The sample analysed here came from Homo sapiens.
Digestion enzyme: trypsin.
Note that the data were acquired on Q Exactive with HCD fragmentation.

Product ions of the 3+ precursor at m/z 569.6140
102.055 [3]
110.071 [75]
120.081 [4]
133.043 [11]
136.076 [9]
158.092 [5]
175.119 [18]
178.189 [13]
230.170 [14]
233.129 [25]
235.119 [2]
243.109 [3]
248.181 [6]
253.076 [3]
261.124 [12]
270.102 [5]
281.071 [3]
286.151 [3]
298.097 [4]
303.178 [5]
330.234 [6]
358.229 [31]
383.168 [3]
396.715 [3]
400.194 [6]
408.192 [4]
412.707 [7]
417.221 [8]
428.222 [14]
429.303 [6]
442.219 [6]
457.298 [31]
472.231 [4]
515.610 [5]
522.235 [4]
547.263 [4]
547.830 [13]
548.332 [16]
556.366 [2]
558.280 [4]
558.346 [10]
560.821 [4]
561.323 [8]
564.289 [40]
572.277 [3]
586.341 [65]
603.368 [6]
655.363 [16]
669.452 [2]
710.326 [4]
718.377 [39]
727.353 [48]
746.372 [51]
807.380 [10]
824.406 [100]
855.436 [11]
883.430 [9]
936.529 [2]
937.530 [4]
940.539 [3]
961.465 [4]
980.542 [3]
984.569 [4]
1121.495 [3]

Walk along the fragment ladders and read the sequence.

At charge 3+, a precursor m/z of 569.6140 gives a neutral mass of 1705.820 Da.

y ions: C-terminus first, starting mass water plus a proton (19.018):
y1 175.119: +156.101 = R
y2 303.178: +128.059 = Q
y3 417.221: +114.043 = N
y4 564.289: +147.068 = F
y5 727.353: +163.064 = Y
y6 824.406: +97.053 = P
y7 961.465: +137.059 = H
y8 1121.495: +160.030 = C(+57.02)
Subtracting the last y ion from MH+: 585.33 = a gap, left open

Take a proton (1.007) as the start and read the b series from the N-terminus:
b1 358.229: +357.222 = Q with the terminal +229.16
b2 457.298: +99.069 = V
b3 586.341: +129.043 = E
b4 746.372: +160.031 = C(+57.02)
b5 883.430: +137.058 = H

The sequence assigned to this spectrum is [TMT6plex]-QVEC[Carbamidomethyl]HPYFNQR, and its computed mass is 1705.820 Da.

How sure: near certain, 99%
Fragment matches: 102.06 is Imm-E, 110.07 is Imm-H, 120.08 is Imm-F, 133.04 is Imm-C(cam), 136.08 is Imm-Y, 158.09 is y1-NH3, 175.12 is y1, 230.17 is tag ion, 233.13 is internal PY-CO, 235.12 is internal HP, 243.11 is internal NQ, 261.12 is internal PY, 270.10 is internal C[Carbamidomethyl]H-CO, 286.15 is y2-NH3, 298.10 is internal C[Carbamidomethyl]H, 303.18 is y2, 330.23 is a1, 358.23 is b1, 400.19 is y3-NH3, 408.19 is internal PYF, 412.71 is y6 2+, 417.22 is y3, 429.30 is a2, 442.22 is b5 2+, 457.30 is b2, 522.24 is internal PYFN, 547.26 is y4-NH3, 558.35 is a3, 564.29 is y4, 572.28 is b7 2+, 586.34 is b3, 710.33 is y5-NH3, 718.38 is a4, 727.35 is y5, 746.37 is b4, 807.38 is y6-NH3, 824.41 is y6, 855.44 is a5, 883.43 is b5, 961.47 is y7, 1121.50 is y8